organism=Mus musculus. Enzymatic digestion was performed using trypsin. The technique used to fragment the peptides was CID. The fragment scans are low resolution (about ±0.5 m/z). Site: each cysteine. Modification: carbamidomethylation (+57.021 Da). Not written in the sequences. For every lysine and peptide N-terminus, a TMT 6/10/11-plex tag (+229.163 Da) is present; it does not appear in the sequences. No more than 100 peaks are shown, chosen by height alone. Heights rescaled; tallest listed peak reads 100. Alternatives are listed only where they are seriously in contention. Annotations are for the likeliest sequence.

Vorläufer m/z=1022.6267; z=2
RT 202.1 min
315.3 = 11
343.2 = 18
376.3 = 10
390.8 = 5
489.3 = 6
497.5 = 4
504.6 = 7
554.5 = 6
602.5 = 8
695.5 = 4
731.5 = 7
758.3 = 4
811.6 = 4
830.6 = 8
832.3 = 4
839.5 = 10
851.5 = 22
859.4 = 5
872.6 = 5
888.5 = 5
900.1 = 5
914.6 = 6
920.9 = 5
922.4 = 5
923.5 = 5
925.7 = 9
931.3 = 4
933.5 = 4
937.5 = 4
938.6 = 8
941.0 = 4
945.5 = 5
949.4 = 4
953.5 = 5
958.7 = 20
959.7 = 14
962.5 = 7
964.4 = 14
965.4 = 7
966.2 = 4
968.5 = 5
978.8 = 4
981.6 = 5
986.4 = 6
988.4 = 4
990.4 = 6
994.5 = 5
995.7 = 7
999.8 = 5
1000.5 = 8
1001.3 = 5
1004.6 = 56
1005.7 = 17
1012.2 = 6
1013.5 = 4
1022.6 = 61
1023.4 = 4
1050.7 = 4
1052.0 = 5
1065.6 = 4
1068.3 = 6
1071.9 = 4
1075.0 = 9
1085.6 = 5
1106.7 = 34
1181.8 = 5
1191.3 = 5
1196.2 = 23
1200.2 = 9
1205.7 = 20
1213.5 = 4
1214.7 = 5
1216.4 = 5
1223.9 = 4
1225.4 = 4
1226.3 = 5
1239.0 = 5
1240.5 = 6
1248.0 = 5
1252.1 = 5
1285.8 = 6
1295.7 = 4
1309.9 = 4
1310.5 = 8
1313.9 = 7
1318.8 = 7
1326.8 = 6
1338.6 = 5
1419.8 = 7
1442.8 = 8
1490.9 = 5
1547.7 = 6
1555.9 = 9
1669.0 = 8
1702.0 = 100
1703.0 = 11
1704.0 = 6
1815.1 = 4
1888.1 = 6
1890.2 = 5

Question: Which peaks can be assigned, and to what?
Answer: 315.3 [a_1], 343.2 [b_1], 376.3 [y_1], 489.3 [y_2], 602.5 [y_3], 731.5 [y_4], 830.6 [y_5], 839.5 [b_7], 851.5 [y_14²⁺], 938.6 [b_8], 1085.6 [b_9], 1106.7 [y_7], 1205.7 [y_8], 1214.7 [b_10], 1285.8 [a_11], 1295.7 [b_11-H2O], 1313.9 [b_11], 1318.8 [y_9], 1419.8 [y_10], 1442.8 [b_12], 1490.9 [y_11], 1555.9 [b_13], 1669.0 [b_14], 1702.0 [y_14], 1703.0 [y_14+i]

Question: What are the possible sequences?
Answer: IPGGATLVFEVELLK [0.99]